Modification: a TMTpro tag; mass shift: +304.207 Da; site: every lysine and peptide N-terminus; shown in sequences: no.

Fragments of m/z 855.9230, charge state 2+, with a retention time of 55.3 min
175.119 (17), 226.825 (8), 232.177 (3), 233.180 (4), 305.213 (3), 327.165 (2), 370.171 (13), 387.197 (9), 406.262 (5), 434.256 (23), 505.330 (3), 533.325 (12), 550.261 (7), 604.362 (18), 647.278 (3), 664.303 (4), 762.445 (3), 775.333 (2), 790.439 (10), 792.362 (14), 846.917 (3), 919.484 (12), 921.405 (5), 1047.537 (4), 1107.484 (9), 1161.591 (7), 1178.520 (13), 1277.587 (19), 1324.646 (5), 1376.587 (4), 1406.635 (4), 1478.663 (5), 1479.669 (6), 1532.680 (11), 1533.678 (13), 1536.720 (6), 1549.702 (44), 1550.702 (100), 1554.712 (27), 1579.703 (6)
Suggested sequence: EVAWEQNYPDR (prob. 99%)
Modified residues: only the fixed ones
Explained intensity: 49%
Cleavages seen: 9 of 10
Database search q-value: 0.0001
Annotation: y1 175.12, cleaved tag 305.21, y3-NH3 370.17, y3 387.20, a1 406.26, b1 434.26, a2 505.33, b2 533.33, y4 550.26, b3 604.36, y5-NH3 647.28, y5 664.30, a4 762.45, y6-NH3 775.33, b4 790.44, y6 792.36, parent-H2O^2 846.92, b5 919.48, y7 921.41, b6 1047.54, y8 1107.48, b7 1161.59, y9 1178.52, y10 1277.59, b8 1324.65, b10 1536.72

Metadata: The protein sample was treated with trypsin for digestion. Instrument for these spectra: Orbitrap Fusion Lumos.